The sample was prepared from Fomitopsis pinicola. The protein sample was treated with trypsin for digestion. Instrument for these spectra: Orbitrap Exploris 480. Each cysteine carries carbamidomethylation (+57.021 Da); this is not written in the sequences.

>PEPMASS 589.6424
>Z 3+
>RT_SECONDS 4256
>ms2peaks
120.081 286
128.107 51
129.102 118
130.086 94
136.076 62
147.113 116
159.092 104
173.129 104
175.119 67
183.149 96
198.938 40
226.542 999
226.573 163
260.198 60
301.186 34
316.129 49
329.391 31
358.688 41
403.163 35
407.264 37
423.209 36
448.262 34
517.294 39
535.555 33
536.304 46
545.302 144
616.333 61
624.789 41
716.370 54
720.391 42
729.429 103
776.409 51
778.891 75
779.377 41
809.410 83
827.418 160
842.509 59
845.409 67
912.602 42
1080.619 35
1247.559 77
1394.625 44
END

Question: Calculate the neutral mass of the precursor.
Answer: Taking the proton mass 1.00728 off the m/z and then multiplying by 3 gives 1765.905 Da.

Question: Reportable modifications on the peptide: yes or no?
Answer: None.

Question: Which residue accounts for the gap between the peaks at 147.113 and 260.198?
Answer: The difference is 113.085, which corresponds to leucine or isoleucine (L/I), residue mass 113.084.

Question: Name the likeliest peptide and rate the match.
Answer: LPLRGYEESWEFIK (confident)

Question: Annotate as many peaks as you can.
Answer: 120.081 F immonium, 827.418 y13^2+, 129.102 y1-H2O, 147.113 y1, 159.092 W immonium, 183.149 a2, 130.086 y1-NH3, 809.410 y6, 778.891 y12^2+, 136.076 Y immonium, 260.198 y2, 716.370 PLRGYE internal, 536.304 y4, 407.264 y3, 403.163 ESW internal

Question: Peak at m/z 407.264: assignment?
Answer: Peak m/z 407.264 -> y3: the last 3 residues (FIK), charge 1+.

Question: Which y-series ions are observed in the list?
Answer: y1, y2, y3, y4, y6, y12 and y13.

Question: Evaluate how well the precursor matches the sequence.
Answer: The deviation from the calculated m/z of 589.6419 is +0.8 ppm.

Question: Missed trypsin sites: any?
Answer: 1, located after R4.